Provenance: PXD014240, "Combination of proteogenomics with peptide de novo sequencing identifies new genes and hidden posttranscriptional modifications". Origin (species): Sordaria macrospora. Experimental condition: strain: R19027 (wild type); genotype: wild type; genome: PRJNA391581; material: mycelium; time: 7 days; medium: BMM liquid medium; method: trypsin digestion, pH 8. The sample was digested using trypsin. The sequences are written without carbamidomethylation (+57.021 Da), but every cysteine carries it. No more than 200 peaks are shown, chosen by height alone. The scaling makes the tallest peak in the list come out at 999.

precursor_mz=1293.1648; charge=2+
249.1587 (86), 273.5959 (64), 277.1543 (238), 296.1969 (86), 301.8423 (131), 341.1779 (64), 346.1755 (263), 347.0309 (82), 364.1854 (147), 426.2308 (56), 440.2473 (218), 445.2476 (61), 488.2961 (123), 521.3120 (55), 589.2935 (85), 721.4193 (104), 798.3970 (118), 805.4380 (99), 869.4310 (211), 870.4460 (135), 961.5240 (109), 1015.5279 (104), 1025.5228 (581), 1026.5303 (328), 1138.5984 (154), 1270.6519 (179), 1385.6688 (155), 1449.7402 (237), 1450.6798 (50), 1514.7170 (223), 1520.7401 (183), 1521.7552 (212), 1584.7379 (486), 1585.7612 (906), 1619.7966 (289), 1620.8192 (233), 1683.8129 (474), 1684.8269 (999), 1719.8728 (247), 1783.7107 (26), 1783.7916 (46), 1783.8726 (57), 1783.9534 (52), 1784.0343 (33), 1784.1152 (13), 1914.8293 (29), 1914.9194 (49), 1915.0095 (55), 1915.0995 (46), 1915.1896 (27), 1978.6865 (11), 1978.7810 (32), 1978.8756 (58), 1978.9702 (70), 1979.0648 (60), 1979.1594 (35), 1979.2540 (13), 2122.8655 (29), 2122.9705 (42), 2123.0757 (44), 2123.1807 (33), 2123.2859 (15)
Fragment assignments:
1025.5228,y9
1584.7379,y14
1683.8129,y15
1026.5303,y9 M+1
346.1755,b3-H2O
277.1543,b2
1521.7552,y14-CH4SO M+1
869.4310,y7
1520.7401,y14-CH4SO
1138.5984,y10
364.1854,b3
488.2961,y4
798.3970,y6
961.5240,y9-CH4SO
805.4380,y7-CH4SO
249.1587,a2
589.2935,b6-H2O
1978.9702,y18
341.1779,int(VSGP)
445.2476,b4-H2O
1915.0095,y18-CH4SO
2123.0757,y20
Rank 1: IYSVSGPVVVAEDMIGVAM[Oxidation]YELVK (high)
Monoisotopic mass: 2584.3168 Da | Explained intensity: 44% | Cleavages seen: 11 of 23 | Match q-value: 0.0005 | Taxon: Sordaria macrospora